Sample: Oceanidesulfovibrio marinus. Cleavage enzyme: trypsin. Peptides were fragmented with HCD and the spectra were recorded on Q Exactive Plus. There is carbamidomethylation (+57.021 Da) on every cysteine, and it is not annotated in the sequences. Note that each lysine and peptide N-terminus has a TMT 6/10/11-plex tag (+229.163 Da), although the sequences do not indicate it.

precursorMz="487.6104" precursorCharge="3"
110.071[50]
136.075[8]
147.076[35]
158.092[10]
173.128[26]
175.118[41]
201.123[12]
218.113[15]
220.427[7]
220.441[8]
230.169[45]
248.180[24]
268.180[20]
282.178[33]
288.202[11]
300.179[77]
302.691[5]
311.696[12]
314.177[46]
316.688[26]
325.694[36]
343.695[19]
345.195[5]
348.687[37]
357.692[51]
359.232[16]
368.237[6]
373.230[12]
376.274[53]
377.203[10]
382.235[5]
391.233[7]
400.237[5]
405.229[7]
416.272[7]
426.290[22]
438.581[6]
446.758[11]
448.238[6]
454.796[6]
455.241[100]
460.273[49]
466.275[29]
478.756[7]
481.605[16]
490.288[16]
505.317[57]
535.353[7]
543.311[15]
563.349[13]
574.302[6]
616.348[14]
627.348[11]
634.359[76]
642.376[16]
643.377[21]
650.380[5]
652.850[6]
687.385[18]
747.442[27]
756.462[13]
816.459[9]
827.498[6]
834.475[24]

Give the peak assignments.
y3 634.359; y2 505.317; y1 376.274; b4^2+ 357.692; immonium H 110.071; b3^2+ 314.177; tag ion 230.169; b4-18^2+ 348.687; prec-64^3+ 466.275; y4 747.442; y5 834.475; b2-64 426.290; b2 490.288; prec-18^3+ 481.605; y3-18 616.348; b3-64 563.349; b3 627.348; b1 377.203; y5-18 816.459; b6^2+ 478.756; b5-18^2+ 405.229; b4-64 650.380

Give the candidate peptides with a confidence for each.
M(ox)LHSLEEK [99%]

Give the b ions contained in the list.
b1, b2, b3, b4 and b6.

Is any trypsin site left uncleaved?
No missed cleavages.

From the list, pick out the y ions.
y1, y2, y3, y4 and y5.

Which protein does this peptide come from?
PAS domain S-box protein (E8L03_20440, A0ABX6NND6), residues 248 to 255; it is shared, with other genes numbering 1.